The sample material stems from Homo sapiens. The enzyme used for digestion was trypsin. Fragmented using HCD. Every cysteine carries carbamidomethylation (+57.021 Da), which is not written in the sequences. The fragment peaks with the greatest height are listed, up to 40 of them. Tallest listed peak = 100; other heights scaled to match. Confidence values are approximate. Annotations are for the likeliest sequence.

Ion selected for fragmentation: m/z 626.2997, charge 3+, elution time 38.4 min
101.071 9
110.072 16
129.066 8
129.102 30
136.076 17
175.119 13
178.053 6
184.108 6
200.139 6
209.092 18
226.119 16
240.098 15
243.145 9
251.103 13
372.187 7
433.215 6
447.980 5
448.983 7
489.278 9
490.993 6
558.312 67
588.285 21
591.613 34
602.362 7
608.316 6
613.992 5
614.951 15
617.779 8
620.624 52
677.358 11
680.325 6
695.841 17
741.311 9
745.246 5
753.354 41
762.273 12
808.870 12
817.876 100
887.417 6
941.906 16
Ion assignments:
m/z 175.119: y1
m/z 489.278: y4
m/z 602.362: y5
m/z 558.312: y9²⁺
m/z 695.841: y11²⁺
m/z 753.354: y12²⁺
m/z 817.876: y13²⁺
m/z 588.285: y14³⁺
m/z 243.145: b2
m/z 372.187: b3
m/z 762.273: b6
m/z 808.870: y13-H2O²⁺
m/z 226.119: b2-NH3
m/z 745.246: b6-NH3
m/z 620.624: p-NH3³⁺
Sequences that fit:
#1 NKEDCDERDLLTVNR [99%]
Modifications: only the fixed ones; Molecular formula: C74H125N25O30S; Mass error: +1.5 ppm; Explained intensity: 58%; Backbone bonds with an ion: 8 of 14; Precursor neutral mass: 1875.877 Da; Residues the ladder does not order: C5-D6, E7-L10, T12-N14